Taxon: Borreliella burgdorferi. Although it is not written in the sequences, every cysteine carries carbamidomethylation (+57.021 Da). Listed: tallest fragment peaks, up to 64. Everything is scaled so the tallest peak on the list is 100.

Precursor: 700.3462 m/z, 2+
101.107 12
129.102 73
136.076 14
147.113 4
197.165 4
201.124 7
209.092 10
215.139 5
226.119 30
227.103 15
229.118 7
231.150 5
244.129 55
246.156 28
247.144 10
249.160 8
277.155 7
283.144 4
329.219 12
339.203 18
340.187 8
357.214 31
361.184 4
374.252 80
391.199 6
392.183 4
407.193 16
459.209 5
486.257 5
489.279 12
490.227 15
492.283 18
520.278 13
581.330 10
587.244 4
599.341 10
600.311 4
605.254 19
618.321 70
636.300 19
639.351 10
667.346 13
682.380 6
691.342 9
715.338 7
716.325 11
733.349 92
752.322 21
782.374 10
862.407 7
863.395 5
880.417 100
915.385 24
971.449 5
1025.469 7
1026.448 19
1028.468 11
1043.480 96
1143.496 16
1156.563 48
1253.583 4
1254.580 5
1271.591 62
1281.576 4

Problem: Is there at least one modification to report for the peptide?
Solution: Yes, namely deamidation on N6.

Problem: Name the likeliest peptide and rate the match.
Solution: KDIYFN(+0.98)EDARK
Match confidence: 0.99

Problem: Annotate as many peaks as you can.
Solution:
101.107  a1
129.102  y1-H2O
136.076  imm(Y)
147.113  y1
201.124  internal DI-CO
226.119  b2-H2O
227.103  b2-NH3
229.118  internal DI
244.129  b2
249.160  internal IY-CO
277.155  internal IY
329.219  a3
339.203  b3-H2O
340.187  b3-NH3
357.214  b3
374.252  y3
392.183  internal DIY
489.279  y4
492.283  a4
520.278  b4
600.311  y5-H2O
618.321  y5
636.300  y10^2
639.351  a5
667.346  b5
691.342  precursor-H2O^2
715.338  y6-H2O
716.325  y6-NH3
733.349  y6
782.374  b6
862.407  y7-H2O
863.395  y7-NH3
880.417  y7
1025.469  y8-H2O
1026.448  b8
1043.480  y8
1156.563  y9
1253.583  b10
1254.580  b10 13C
1271.591  y10

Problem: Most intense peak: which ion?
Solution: That's y7 at m/z 880.417, in other words the last 7 residues (FNEDARK), charge 1+.